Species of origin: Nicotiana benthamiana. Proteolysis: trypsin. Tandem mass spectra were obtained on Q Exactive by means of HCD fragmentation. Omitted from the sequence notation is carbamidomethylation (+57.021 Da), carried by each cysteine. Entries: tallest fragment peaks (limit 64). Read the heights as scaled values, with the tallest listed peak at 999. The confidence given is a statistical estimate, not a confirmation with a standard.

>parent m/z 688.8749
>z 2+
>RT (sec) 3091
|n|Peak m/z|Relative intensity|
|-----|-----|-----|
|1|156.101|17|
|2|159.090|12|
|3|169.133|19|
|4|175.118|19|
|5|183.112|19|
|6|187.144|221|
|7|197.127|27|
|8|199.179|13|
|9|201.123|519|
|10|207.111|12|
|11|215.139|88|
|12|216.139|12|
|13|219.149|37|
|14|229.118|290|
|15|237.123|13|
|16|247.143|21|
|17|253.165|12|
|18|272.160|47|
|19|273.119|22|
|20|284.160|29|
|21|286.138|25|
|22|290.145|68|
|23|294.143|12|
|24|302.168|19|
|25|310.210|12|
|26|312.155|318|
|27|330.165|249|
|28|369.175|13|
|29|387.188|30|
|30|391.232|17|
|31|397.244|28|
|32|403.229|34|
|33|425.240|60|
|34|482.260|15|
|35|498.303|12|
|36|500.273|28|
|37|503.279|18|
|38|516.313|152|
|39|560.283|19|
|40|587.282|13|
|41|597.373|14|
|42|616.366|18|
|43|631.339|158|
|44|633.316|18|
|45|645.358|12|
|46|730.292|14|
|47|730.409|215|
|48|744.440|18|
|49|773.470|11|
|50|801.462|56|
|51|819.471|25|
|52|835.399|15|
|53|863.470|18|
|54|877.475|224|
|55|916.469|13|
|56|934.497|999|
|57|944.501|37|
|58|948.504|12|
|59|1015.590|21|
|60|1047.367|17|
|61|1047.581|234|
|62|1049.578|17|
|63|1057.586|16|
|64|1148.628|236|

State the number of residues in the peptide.
The peptide is 12 residues long.

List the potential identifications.
DITLGFVDLLRD [very strong]

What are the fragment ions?
IT-CO internal	187.144
IT-H2O internal	197.127
a2	201.123
IT internal	215.139
FV-CO internal	219.149
b2	229.118
FV internal	247.143
TLG internal	272.160
y2-NH3	273.119
y2	290.145
a3	302.168
b3-H2O	312.155
b3	330.165
y3	403.229
b4-H2O	425.240
b5-H2O	482.260
y4-H2O	498.303
b5	500.273
y4	516.313
y5	631.339
y6	730.409
y7	877.475
y8	934.497
y9	1047.581
y10	1148.628